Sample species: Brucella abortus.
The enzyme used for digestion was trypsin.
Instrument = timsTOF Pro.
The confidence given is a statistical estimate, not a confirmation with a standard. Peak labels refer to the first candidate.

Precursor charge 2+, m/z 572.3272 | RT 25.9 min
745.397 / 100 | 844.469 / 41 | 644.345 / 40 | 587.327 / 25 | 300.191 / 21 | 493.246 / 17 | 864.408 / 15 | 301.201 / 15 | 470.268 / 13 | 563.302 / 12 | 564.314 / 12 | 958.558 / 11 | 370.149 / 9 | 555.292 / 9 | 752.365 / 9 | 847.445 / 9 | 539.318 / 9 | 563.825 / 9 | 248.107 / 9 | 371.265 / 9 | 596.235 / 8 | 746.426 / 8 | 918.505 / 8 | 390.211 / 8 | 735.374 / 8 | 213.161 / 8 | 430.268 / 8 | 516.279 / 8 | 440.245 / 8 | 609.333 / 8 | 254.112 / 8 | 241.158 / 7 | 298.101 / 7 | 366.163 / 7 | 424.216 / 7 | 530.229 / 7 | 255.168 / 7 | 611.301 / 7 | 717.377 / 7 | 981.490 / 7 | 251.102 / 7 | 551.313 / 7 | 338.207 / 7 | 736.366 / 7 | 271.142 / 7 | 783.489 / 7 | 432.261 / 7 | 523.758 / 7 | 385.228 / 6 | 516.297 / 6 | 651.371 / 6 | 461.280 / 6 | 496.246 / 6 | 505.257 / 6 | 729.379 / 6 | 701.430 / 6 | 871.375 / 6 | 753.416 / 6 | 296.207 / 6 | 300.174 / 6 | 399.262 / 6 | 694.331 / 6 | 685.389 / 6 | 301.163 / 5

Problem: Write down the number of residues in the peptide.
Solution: 13 amino acid residues.

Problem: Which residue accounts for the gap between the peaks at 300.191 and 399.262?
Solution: Subtraction gives 99.071, which matches the residue mass of valine (V) (99.068).

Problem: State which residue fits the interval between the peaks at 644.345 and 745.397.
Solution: Gap: 101.052 | Match: threonine (T) | Residue mass: 101.048

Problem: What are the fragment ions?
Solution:
| m/z | ion |
|---|---|
| 516.297 | y6 |
| 587.327 | y7 |
| 644.345 | y8 |
| 745.397 | y9 |
| 844.469 | y10 |
| 300.191 | b3 |
| 399.262 | b4 |
| 685.389 | b8 |
| 470.268 | y11-H2O++ |
| 539.318 | b6-H2O |
| 371.265 | a4 |
| 563.825 | precursor-NH3++ |

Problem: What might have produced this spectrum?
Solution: SVLVTGAGGGLGR 99%

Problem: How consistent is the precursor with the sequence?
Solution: A theoretical m/z of 572.3277 puts the error at -0.8 ppm.

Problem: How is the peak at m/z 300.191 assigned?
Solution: You are looking at b3 at m/z 300.191, which corresponds to the first 3 residues (SVL), charge 1+.

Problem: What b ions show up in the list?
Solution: b3, b4 and b8.